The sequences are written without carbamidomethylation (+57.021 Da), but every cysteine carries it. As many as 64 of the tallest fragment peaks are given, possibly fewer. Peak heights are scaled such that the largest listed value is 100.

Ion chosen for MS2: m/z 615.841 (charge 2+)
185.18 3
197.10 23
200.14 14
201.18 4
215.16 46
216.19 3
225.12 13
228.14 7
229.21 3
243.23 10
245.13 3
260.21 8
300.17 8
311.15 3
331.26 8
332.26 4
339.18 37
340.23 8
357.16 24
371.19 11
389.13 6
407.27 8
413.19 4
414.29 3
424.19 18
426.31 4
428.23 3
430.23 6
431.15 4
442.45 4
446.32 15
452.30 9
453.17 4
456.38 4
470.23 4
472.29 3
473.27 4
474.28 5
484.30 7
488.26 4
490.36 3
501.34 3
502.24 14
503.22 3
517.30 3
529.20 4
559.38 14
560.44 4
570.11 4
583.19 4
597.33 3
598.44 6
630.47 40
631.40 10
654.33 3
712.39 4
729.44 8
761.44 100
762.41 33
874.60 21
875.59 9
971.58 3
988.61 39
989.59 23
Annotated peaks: y2 260.21, y3 331.26, y4 446.32, y5 559.38, y6 630.47, y7 761.44, y8 874.60, y9 988.61, b3 357.16, b4 470.23, b2-H2O 225.12, b3-H2O 339.18, b4-H2O 452.30, b6-H2O 654.33, a2 215.16, b2 or y2-NH3 243.23, y5 M+1 560.44, y6 M+1 631.40, y7 M+1 762.41, y8 M+1 875.59, y9 M+1 989.59
Potential peptides:
1. EINIMAIDAIK (very high, 99%)
Modified residues: none | Backbone bonds with an ion: 8 of 10 | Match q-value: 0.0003 | Precursor neutral mass: 1229.667 Da | Order not fixed by the main ion series: E1-I2, I10-K11

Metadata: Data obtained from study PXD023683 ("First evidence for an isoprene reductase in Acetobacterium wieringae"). Conditions of this sample: organism: enrichment culture (Acetobacterium wieringae and Comamonas sp.); material: cells; medium: H2/bicarbonate minimal medium; treatment: isoprene; time: 10 days. Proteins were proteolysed with trypsin. Setup: Orbitrap Fusion Lumos, HCD. Low-resolution MS/MS; allow 0.5 m/z on fragment masses.